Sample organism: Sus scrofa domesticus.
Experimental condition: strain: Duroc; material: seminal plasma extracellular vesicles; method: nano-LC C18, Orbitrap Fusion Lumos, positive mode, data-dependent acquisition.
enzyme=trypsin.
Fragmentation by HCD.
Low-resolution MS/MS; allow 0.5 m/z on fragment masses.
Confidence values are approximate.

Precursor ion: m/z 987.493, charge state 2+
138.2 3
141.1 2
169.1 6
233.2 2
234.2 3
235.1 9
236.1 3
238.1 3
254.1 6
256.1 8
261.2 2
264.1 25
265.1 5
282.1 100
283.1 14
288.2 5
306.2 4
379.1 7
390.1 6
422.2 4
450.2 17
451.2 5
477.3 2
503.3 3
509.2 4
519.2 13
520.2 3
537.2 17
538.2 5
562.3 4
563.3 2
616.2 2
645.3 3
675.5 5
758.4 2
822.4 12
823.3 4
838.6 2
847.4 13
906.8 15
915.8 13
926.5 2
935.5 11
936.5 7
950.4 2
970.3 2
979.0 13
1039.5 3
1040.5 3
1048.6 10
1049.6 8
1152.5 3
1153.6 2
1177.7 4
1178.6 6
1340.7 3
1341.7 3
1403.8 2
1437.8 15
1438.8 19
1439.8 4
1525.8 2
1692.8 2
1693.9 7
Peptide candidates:
1. SGHPASPYEIIFLRDSQG: near certain, 99%
Chemical formula: C88H132N24O28
Monoisotopic mass: 1972.9643 Da
Matched intensity: 67%
Bond coverage: 12 of 17
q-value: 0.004
Observed mass: 1972.971 Da
Fragment annotation:
  254.1 a3
  264.1 b3-H2O
  282.1 b3
  379.1 b4
  422.2 a5
  450.2 b5
  451.2 b5 13C
  509.2 a6
  519.2 b6-H2O
  520.2 b6-H2O 13C
  537.2 b6
  538.2 b6 13C
  562.3 y5
  563.3 y5 13C
  616.2 b7-H2O
  675.5 y6
  822.4 y7
  823.3 y7 13C
  847.4 y15(2+)
  915.8 y16(2+)
  926.5 b9
  935.5 y8
  936.5 y8 13C
  1039.5 b10
  1048.6 y9
  1049.6 y9 13C
  1152.5 b11
  1153.6 b11 13C
  1177.7 y10
  1340.7 y11
  1437.8 y12
  1692.8 y15